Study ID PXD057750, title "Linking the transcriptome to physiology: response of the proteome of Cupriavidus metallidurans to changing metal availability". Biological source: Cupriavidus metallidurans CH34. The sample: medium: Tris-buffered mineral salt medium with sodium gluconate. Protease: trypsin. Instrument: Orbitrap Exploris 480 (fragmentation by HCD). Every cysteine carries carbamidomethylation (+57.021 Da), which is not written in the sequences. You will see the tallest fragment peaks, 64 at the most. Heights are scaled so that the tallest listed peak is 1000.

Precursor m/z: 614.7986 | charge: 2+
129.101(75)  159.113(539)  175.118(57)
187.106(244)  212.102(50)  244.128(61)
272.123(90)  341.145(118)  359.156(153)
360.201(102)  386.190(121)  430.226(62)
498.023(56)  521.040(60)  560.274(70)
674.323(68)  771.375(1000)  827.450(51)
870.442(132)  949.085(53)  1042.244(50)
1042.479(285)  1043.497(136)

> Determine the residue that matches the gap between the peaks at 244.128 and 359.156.
The match is aspartate (D): gap 115.028, residue mass 115.027.

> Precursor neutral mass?
The value is 1227.583 Da, the product of (m/z − 1.00728) and 2.

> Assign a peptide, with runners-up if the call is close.
1. SVGDVPNAEGQR - 99%

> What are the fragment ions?
159.113 [a2] | 175.118 [y1] | 187.106 [b2] | 212.102 [internal-PN] | 244.128 [b3] | 272.123 [internal-VGD] | 341.145 [b4-H2O] | 359.156 [b4] | 360.201 [y3] | 386.190 [y7²⁺] | 560.274 [y5] | 674.323 [y6] | 771.375 [y7] | 870.442 [y8] | 1042.479 [y10]

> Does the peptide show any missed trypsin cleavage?
Zero missed sites.